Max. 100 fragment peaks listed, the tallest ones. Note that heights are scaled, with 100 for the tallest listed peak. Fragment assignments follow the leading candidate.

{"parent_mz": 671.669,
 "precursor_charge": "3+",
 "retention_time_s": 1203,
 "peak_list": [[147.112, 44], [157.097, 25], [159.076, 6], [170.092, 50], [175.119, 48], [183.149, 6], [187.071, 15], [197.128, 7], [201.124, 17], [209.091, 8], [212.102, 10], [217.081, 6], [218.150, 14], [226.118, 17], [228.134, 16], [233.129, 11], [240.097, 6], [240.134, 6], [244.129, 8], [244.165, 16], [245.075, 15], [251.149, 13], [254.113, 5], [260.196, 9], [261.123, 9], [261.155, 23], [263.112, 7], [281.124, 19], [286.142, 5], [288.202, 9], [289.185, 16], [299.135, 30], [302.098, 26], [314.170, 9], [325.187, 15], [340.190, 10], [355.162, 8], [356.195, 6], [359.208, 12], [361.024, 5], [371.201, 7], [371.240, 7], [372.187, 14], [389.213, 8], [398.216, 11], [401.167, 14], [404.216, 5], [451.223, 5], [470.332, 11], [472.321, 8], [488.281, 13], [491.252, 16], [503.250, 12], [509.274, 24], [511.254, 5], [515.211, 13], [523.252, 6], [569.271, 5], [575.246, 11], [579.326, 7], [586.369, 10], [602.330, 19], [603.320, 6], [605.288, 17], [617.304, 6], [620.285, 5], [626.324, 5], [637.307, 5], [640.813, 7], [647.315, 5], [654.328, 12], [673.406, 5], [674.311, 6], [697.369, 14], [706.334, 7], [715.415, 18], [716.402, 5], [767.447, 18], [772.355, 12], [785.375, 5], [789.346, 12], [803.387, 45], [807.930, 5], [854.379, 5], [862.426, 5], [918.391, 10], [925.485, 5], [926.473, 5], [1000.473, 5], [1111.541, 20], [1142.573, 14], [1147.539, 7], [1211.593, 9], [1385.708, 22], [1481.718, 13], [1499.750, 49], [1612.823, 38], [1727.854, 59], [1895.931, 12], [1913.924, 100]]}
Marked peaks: 147.112 y1 +K, 218.150 y2 +A, 289.185 y3 +A, 404.216 y4 +D, 491.252 y5 +S, 605.288 y6 +N, 706.334 y7 +T, 803.387 y8 +P, 1142.573 y11 +PNK, 1385.708 y13 +SR, 1499.750 y14 +N, 1612.823 y15 +I, 1727.854 y16 +D, 1913.924 y18 +GE, 157.097 b2 +VG, 286.142 b3 +E, 401.167 b4 +D, 654.328 b12++, 201.124 y2-NH3, 785.375 y8-H2O, 1481.718 y14-H2O, 1895.931 y18-H2O, 302.098 internal-GED, 515.211 internal-PTNSD
Leading candidate: VGEDINSRPNKPTNSDAAK
Assignment confidence: 99%
PTMs: none
Elemental formula: C82H137N27O32
Monoisotopic mass: 2011.9923 Da
From protein: Charged multivesicular body protein 7 (A0A3Q0KED2)
Protein positions: 234-252
Neutral mass: 2011.985 Da

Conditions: Source organism: Schistosoma mansoni. Conditions of this sample: material: male head; time: adult, 45 days after mouse infection; sex: male. Proteins were subjected to digestion with trypsin.